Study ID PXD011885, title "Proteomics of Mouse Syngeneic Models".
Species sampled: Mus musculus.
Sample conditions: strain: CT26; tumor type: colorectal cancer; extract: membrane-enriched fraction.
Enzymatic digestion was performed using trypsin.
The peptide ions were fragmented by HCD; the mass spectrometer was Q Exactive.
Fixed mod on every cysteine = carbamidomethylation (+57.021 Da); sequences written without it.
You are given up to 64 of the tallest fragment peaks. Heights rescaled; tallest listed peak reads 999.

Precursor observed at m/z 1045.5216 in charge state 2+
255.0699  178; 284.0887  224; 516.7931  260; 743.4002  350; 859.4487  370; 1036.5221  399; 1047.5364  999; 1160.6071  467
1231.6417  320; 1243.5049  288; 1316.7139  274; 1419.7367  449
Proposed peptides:
1. QLGQDESTAITSEQNDILK (confidence 0.90)
Mods: none
Calculated monoisotopic mass: 2089.0175 Da
Mass error: +5.3 ppm
Bond coverage: 5 of 18
Species: Mus musculus
Neutral mass: 2089.029 Da
Order taken from the database: Q1-E6, S7-T8, T11-S12, E13-K19
Fragment matches: 859.4487: y7, 1036.5221: parent-H2O 2+, 1047.5364: y9, 1160.6071: y10, 1231.6417: y11, 1419.7367: y13